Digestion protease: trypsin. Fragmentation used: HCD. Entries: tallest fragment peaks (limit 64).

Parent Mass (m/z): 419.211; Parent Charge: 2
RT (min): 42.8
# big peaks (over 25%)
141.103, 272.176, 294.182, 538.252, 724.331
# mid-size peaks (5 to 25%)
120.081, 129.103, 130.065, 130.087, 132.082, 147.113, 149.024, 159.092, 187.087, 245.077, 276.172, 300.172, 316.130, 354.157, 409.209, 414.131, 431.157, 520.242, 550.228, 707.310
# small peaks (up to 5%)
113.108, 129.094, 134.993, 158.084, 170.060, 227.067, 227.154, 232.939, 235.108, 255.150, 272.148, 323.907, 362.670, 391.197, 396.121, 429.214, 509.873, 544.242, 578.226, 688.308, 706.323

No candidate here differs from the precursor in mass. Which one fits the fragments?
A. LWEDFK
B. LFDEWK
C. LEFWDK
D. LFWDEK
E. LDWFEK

Answer: A, LWEDFK.

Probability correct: 99%
Fragment matches:
mz,ion
147.113,y1
294.182,y2
409.209,y3
538.252,y4
724.331,y5
362.670,y5^2+
300.172,b2
429.214,b3
544.242,b4
129.103,y1-18
130.087,y1-17
276.172,y2-18
391.197,y3-18
520.242,y4-18
706.323,y5-18
707.310,y5-17
354.157,y5-17^2+
272.176,a2
227.067,internal ED-18
245.077,internal ED
316.130,internal WE
431.157,internal WED
578.226,internal WEDF
120.081,F immonium
159.092,W immonium